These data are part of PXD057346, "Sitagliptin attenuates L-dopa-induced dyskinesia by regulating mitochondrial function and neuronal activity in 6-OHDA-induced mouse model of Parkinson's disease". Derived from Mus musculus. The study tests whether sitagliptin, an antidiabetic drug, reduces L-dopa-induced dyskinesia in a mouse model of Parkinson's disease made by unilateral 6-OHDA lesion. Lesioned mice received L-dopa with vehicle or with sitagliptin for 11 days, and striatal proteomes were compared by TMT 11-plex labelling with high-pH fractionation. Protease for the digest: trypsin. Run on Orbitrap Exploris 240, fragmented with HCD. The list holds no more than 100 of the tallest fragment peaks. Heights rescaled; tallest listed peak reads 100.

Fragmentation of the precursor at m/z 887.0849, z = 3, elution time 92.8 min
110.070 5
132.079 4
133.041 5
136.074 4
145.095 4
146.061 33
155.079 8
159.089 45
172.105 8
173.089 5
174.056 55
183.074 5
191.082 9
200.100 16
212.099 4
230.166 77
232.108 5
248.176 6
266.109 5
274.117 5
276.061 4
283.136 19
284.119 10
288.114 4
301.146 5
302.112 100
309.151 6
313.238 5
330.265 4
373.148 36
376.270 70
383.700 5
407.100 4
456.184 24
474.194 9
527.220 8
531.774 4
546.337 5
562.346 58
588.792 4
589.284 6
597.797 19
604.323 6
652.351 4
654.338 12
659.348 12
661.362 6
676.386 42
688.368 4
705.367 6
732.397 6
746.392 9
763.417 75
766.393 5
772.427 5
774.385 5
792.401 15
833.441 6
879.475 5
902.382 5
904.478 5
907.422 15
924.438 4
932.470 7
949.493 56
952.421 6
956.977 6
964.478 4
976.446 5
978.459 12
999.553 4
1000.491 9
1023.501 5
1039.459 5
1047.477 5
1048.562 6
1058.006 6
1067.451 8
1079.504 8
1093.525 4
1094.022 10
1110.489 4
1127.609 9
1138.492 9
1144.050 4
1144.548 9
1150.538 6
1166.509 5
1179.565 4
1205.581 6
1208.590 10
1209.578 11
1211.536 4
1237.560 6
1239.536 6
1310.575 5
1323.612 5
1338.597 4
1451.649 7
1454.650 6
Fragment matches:
376.270	y1 +K[TMT6plex]
562.346	y2 +W
676.386	y3 +N
763.417	y4 +S
949.493	y5 +W
1048.562	y6 +V
1208.590	y7 +C[Carbamidomethyl]
1323.612	y8 +D
1454.650	y9 +M
956.977	y11^2 +TK[TMT6plex]
1000.491	y12^2 +S
1058.006	y13^2 +D
1093.525	y14^2 +A
1144.050	y15^2 +T
1179.565	y16^2 +A
174.056	b1 +[Acetyl]-M
302.112	b2 +Q
373.148	b3 +A
474.194	b4 +T
1205.581	b9
1451.649	b11 +MD
746.392	y4-17
932.470	y5-17
456.184	b4-18
527.220	b5-18
146.061	a1
274.117	a2
145.095	AT-28 internal
155.079	AT-18 internal
172.105	QA-28 internal
173.089	AT internal
200.100	QA internal
276.061	DC[Carbamidomethyl] internal
283.136	QAT-18 internal
288.114	TAD internal
301.146	QAT internal
407.100	MDC[Carbamidomethyl] internal
546.337	STK[TMT6plex] internal
604.323	K[TMT6plex]MD internal
661.362	DSTK[TMT6plex] internal
705.367	TK[TMT6plex]MD internal
133.041	imm. C(cam)
159.089	imm. W
230.166	tag ion
1094.022	y14^2 13C
1144.548	y15^2 13C
Likeliest peptide: [Acetyl]-MQATADSTK[TMT6plex]MDC[Carbamidomethyl]VWSNWK[TMT6plex], confident
Elemental formula: C109[13C]8H181N27[15N]2O35S3; Calculated monoisotopic mass: 2658.2646 Da; Precursor error: -11.9 ppm; Matched intensity: 72%; Bond coverage: 16 of 17; Protein match: Reticulon (Rtn1, A3QM89); Position in protein: 46-63; Taxon: Mus musculus; Residues whose order the peaks leave open: T8-K9